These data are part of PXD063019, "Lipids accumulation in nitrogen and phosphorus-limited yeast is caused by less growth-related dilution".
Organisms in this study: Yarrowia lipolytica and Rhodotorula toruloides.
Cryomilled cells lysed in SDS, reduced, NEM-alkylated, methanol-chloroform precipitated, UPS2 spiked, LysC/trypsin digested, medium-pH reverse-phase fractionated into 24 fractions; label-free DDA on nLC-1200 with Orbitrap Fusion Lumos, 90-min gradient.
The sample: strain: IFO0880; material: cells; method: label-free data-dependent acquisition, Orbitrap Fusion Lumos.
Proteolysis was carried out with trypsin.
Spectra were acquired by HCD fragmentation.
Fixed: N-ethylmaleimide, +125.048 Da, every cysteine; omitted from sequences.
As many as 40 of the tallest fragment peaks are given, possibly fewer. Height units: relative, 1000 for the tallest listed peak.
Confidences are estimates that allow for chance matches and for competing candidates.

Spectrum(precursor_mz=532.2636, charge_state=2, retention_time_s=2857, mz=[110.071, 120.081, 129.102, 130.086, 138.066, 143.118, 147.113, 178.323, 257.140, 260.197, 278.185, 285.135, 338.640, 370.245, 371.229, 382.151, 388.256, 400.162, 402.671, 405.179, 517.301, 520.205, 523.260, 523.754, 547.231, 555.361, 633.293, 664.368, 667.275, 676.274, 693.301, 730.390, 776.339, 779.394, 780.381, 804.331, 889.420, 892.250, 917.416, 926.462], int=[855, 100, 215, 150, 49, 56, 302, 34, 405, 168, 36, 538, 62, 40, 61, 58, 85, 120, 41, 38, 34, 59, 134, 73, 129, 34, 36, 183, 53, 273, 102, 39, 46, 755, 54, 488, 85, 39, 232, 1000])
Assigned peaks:
147.113  y1 +K
260.197  y2 +L
388.256  y3 +Q
517.301  y4 +E
664.368  y5 +F
779.394  y6 +D
926.462  y7 +F
285.135  b2 +HF
400.162  b3 +D
547.231  b4 +F
676.274  b5 +E
338.640  b5(2+)
804.331  b6 +Q
402.671  b6(2+)
917.416  b7 +L
129.102  y1-H2O
130.086  y1-NH3
370.245  y3-H2O
371.229  y3-NH3
382.151  b3-H2O
257.140  a2
776.339  a6
889.420  a7
523.260  precursor-H2O(2+)
523.754  precursor-NH3(2+)
405.179  FEQ internal
520.205  DFEQ internal
110.071  immonium H
120.081  immonium F
Top hit: HFDFEQLK (99%)
Modifications: none
Molecular formula: C50H70N12O14
Theoretical neutral mass: 1062.5134 Da
Mass error: -0.7 ppm
Matched intensity: 93%
Bonds covered: 7 of 7
Observed mass: 1062.513 Da
Order taken from the database: none